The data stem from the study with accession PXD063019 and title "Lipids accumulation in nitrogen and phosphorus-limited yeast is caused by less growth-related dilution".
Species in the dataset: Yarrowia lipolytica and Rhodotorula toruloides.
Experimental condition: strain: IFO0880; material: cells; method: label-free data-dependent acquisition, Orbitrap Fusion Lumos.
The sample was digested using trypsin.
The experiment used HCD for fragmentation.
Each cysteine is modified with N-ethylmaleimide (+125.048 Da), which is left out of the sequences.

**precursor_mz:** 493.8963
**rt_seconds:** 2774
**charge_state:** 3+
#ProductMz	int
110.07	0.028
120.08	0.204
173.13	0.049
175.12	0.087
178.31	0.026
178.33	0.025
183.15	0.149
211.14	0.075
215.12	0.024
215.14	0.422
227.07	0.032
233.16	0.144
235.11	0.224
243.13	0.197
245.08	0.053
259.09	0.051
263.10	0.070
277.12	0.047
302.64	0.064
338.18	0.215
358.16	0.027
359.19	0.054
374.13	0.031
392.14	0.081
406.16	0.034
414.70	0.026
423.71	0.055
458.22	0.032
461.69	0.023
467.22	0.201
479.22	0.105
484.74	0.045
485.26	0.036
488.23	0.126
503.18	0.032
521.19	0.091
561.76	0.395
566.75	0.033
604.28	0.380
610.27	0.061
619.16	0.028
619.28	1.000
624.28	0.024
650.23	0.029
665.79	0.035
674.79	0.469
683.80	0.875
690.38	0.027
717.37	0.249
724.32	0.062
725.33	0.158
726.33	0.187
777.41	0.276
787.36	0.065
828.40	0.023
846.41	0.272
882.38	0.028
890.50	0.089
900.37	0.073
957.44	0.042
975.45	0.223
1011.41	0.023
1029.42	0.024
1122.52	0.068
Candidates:
1) IEDFEELHEYR [0.99]
Modified residues: none
Elemental formula: C66H94N16O23
Monoisotopic mass: 1478.6678 Da
Precursor mass error: -0.5 ppm
Matched intensity: 78%
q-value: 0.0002
Residues whose order the peaks leave open: none
Annotated peaks:
175.12  y(1)
338.18  y(2)
467.22  y(3)
604.28  y(4)
302.64  y(4)(2+)
717.37  y(5)
359.19  y(5)(2+)
846.41  y(6)
423.71  y(6)(2+)
975.45  y(7)
488.23  y(7)(2+)
1122.52  y(8)
561.76  y(8)(2+)
619.28  y(9)(2+)
683.80  y(10)(2+)
243.13  b(2)
358.16  b(3)
828.40  y(6)-18
414.70  y(6)-18(2+)
957.44  y(7)-18
479.22  y(7)-18(2+)
610.27  y(9)-18(2+)
674.79  y(10)-18(2+)
215.14  a(2)
227.07  internal ED-18
235.11  internal DF-28
245.08  internal ED
259.09  internal EE
263.10  internal DF
277.12  internal FE
374.13  internal EDF-18
392.14  internal EDF
406.16  internal FEE
521.19  internal EDFE
110.07  immonium H
120.08  immonium F